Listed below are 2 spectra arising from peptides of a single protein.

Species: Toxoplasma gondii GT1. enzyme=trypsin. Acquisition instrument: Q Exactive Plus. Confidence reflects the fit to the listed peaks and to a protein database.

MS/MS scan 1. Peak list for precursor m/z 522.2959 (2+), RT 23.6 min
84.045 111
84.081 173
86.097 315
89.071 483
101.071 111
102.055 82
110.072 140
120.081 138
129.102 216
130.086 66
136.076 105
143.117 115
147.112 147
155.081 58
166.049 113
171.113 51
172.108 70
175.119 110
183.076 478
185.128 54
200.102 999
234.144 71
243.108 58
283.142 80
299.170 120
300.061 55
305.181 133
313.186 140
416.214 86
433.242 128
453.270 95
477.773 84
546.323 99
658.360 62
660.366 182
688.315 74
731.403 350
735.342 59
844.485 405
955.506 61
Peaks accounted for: immonium Q-NH3 (84.045), immonium K-NH3 (84.081), immonium L/I (86.097), immonium Q (101.071), y1-H2O (129.102), y1-NH3 (130.086), y1 (147.112), a2 (172.108), b2-NH3 (183.076), int. LA (185.128), b2 (200.102), y2 (234.144), int. LAN (299.170), y3 (305.181), b3 (313.186), y4-NH3 (416.214), y4 (433.242), y9-H2O 2+ (477.773), y5 (546.323), y6 (660.366), y7 (731.403), y8 (844.485)
Likeliest peptide: AQLANIQASK
How sure: high, 99%
Other possibilities: none

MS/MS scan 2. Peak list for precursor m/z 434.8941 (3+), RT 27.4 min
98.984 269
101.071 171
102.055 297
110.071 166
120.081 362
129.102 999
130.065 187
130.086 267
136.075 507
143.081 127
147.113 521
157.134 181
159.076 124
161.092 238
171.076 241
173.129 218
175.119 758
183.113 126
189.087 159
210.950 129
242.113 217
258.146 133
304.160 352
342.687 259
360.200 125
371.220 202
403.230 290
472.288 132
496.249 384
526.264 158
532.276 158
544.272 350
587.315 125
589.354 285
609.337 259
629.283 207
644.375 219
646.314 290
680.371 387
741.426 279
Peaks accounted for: immonium E (102.055), y1 (175.119), y2 (304.160), y3 (403.230), b6-H2O (526.264), y4 (532.276), b6 (544.272), y5-NH3 (629.283), y5 (646.314)
Likeliest peptide: GGSKDVLNEVER
How sure: high, 99%
Other possibilities: none

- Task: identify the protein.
  T-complex protein 1 subunit gamma (TGGT1_205440, A0A125YIY0).

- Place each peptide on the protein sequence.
  AQLANIQASK (23-32), GGSKDVLNEVER (381-392).

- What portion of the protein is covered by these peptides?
  Coverage by residue: 22 of 556 (4%).